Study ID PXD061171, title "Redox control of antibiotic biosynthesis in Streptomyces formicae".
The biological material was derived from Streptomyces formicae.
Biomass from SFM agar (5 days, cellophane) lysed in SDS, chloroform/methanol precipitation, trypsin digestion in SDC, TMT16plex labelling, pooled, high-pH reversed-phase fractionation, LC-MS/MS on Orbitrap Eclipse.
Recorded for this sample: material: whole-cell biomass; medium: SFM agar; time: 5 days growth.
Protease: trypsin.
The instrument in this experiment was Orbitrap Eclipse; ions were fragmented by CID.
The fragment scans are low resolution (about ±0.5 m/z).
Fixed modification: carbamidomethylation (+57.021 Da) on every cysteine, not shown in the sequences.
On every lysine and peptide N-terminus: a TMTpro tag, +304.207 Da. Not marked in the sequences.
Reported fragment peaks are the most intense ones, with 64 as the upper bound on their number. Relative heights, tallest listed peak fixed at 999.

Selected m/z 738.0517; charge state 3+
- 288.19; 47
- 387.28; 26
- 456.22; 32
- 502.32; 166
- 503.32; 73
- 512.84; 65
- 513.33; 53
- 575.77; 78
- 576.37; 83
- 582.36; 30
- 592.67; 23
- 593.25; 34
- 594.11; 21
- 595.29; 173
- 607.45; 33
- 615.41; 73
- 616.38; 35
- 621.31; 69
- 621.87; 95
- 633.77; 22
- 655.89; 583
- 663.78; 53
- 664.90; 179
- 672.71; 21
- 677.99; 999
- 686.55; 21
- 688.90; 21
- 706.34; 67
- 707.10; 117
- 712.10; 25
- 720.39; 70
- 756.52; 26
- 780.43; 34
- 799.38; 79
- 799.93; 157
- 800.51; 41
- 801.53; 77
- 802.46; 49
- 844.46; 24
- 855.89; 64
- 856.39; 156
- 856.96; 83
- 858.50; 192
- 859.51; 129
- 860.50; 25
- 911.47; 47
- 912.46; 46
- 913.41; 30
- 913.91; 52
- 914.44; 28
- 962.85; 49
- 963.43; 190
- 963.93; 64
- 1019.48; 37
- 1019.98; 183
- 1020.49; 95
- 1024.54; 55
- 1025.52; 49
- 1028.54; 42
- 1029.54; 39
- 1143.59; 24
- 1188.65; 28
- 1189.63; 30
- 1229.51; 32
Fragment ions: y2+ +LR = 288.19; y3+ +V = 387.28; y4+ +D = 502.32; y5+ +L = 615.41; y6+ +A = 686.55; y7+ +D = 801.53; y8+ +G = 858.50; y10+ +GL = 1028.54; y11+ +C = 1188.65; y11++ = 595.29; b5+ = 780.43; b6+ +M = 911.47; b7+ +L = 1024.54; b10++ +CGL = 677.99; b14++ = 856.39; b16++ +DV = 963.43; b17++ +L = 1019.98; b3-H2O+ = 576.37; y4+ isotope = 503.32; y5+ isotope = 616.38; y7+ isotope = 802.46; y8+ isotope = 859.51
Sequences that fit:
1) AAFEGMLCGLGDALDVLR - strong
Calculated monoisotopic mass: 2211.1353 Da
Share of listed intensity explained: 51%
Protein: Xylulose kinase (KY5_2521, A0A291Q752)
Position in protein: 360-377
Taxon: Streptomyces formicae
Stretches of unproven order: A1-G5, G9-L10